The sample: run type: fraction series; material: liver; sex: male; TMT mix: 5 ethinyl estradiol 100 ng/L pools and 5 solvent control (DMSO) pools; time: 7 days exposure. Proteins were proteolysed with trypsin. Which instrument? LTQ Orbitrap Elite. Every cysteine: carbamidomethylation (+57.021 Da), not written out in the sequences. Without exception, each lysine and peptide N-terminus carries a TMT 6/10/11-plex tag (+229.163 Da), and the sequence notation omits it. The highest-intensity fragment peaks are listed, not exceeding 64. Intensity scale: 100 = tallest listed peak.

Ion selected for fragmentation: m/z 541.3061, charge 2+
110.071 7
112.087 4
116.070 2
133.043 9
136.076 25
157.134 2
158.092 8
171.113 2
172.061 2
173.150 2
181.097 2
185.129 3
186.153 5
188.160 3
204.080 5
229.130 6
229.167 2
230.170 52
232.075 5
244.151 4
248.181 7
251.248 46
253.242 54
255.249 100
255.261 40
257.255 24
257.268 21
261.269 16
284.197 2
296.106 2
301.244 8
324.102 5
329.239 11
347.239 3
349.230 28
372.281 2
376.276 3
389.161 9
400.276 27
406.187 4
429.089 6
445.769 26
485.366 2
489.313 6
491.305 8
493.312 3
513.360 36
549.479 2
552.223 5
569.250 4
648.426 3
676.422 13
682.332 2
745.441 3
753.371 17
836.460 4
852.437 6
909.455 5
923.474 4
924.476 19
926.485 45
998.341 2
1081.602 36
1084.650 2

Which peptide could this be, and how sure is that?
VALYCAR
How sure: very high

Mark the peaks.
112.087: immonium R-17, 133.043: immonium C(cam), 136.076: immonium Y, 158.092: y(1)-17, 229.130: y(2)-17, 230.170: intact tag, 301.244: a(1), 329.239: b(1), 372.281: a(2), 389.161: y(3)-17, 400.276: b(2), 406.187: y(3), 485.366: a(3), 513.360: b(3), 552.223: y(4)-17, 569.250: y(4), 648.426: a(4), 676.422: b(4), 682.332: y(5), 753.371: y(6), 836.460: b(5), 1081.602: precursor

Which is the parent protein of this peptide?
Acetoacetyl-CoA synthetase (A0A3Q2CVV0), residues 117 to 123 (not unique: other genes encoding it, 1).

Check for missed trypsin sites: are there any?
Missed sites: 0.